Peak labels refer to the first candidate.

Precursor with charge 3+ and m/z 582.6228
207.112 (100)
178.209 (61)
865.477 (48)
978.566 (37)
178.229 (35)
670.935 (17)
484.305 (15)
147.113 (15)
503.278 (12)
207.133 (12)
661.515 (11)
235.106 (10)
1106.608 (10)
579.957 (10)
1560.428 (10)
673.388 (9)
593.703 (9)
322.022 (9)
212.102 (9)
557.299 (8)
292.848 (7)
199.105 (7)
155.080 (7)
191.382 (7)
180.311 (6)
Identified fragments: 147.113 is y1, 207.112 is a2, 235.106 is b2, 865.477 is y6, 978.566 is y7, 1106.608 is y8
Putative peptide: SFGSTC[Carbamidomethyl]QLSEK[GG]FIK (good, 90%)
PTMs: carbamidomethylation on C6 and a diglycine remnant of ubiquitin on K11
Backbone bonds with an ion: 5 of 13
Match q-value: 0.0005
Measured neutral mass: 1744.847 Da
Order not shown by the fragments: S1-F2, G3-C6, S9-I13

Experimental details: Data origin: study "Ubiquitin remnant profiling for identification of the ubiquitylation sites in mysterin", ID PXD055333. The biological material was derived from Homo sapiens. enzyme=trypsin. Data were collected with HCD fragmentation on Orbitrap Fusion Lumos.